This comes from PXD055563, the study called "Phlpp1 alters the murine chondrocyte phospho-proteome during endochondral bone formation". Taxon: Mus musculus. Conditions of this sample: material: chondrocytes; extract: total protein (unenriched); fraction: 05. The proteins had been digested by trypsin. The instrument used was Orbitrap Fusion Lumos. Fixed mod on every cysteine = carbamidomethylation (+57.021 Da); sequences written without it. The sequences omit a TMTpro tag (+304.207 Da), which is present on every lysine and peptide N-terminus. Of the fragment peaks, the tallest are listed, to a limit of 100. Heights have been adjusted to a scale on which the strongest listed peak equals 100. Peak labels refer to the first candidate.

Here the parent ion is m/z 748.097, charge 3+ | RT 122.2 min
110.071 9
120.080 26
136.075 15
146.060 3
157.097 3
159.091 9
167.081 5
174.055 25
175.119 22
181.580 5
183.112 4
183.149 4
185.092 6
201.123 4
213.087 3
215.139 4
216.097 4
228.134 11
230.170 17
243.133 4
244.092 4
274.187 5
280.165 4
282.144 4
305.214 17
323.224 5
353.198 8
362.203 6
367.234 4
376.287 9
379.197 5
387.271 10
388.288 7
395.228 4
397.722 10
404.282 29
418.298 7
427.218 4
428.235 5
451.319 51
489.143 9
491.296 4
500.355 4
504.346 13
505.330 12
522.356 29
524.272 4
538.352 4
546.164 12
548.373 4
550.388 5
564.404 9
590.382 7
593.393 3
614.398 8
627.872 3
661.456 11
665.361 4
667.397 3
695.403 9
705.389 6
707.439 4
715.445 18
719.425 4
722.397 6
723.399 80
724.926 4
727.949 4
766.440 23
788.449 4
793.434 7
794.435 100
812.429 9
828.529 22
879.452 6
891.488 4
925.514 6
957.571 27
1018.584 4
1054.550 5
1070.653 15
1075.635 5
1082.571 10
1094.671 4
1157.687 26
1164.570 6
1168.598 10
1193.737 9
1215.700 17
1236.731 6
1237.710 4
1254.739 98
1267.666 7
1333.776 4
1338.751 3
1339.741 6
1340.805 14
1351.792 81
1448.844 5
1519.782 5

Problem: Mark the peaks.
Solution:
- y1 +R, 175.119
- y2 +V, 274.187
- y3 +L, 387.271
- y4 +L, 500.355
- y5 +N, 614.398
- y6 +T, 715.445
- y7 +L, 828.529
- y8 +E, 957.571
- y9 +I, 1070.653
- y10 +S, 1157.687
- y11 +P, 1254.739
- y11++, 627.872
- y12 +P, 1351.792
- y13 +P, 1448.844
- y13++, 724.926
- b1 +V, 404.282
- b2 +T, 505.330
- b3 +W(diox), 723.399
- b4 +A, 794.435
- b5 +P, 891.488
- y11-H2O, 1236.731
- y11-NH3, 1237.710
- y12-H2O, 1333.776
- y12-H2O++, 667.397
- b3-H2O, 705.389
- a1, 376.287
- a3, 695.403
- a4, 766.440
- int. PS-CO, 157.097
- int. PS-H2O, 167.081
- int. SI-H2O, 183.112
- int. PS, 185.092
- int. SI, 201.123
- int. LT, 215.139
- int. TN, 216.097
- int. NL, 228.134
- int. IE, 243.133
- int. PPS, 282.144
- int. PPPS, 379.197
- int. PPSI, 395.228
- int. PSIE, 427.218
- int. PPSIE, 524.272
- Imm-W, 159.091
- cleaved tag, 305.214

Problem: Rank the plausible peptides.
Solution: VTW(diox)APPPSIELTNLLVR 0.90

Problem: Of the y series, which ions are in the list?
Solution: y1, y2, y3, y4, y5, y6, y7, y8, y9, y10, y11, y12 and y13.

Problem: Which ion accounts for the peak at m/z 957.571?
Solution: m/z 957.571 represents y8, namely the last 8 residues (ELTNLLVR), charge 1+.

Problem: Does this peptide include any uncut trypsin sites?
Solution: No site was missed.

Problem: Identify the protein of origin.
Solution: Fibronectin (Fn1, P11276), residues 1375 to 1391.